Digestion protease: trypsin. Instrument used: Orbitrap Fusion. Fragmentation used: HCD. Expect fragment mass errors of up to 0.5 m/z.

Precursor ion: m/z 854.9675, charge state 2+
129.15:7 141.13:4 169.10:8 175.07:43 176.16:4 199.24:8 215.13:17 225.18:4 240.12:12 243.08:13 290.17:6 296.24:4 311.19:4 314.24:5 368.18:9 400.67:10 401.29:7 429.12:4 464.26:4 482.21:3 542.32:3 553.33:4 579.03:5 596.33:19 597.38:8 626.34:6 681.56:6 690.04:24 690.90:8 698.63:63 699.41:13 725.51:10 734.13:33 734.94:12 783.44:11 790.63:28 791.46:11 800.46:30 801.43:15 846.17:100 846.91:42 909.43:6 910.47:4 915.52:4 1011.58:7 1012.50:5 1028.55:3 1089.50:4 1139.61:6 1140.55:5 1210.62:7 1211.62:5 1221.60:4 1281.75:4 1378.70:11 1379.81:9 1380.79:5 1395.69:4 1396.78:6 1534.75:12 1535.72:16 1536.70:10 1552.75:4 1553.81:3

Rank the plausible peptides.
EIAPAAQLDLQLRDR 99%

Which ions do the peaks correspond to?
175.07 (y1 +R) | 290.17 (y2 +D) | 800.46 (y6) | 915.52 (y7 +D) | 1028.55 (y8 +L) | 579.03 (y9++ +Q) | 1395.69 (y12 +PAA) | 698.63 (y12++) | 734.13 (y13++ +A) | 790.63 (y14++ +I) | 243.08 (b2 +EI) | 314.24 (b3 +A) | 482.21 (b5 +PA) | 553.33 (b6 +A) | 681.56 (b7 +Q) | 909.43 (b9 +LD) | 1534.75 (b14) | 429.12 (y3-NH3) | 542.32 (y4-NH3) | 783.44 (y6-NH3) | 1011.58 (y8-NH3) | 1139.61 (y9-NH3) | 1210.62 (y10-NH3) | 1281.75 (y11-NH3) | 1378.70 (y12-NH3) | 225.18 (b2-H2O) | 296.24 (b3-H2O) | 464.26 (b5-H2O) | 215.13 (a2) | 846.17 (precursor-H2O++) | 846.91 (precursor-NH3++) | 801.43 (y6 isotope) | 910.47 (b9 isotope) | 1012.50 (y8-NH3 isotope) | 1140.55 (y9-NH3 isotope) | 1211.62 (y10-NH3 isotope) | 1379.81 (y12-NH3 isotope)

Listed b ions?
b2, b3, b5, b6, b7, b9 and b14.

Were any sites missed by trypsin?
Missed after R13; count 1.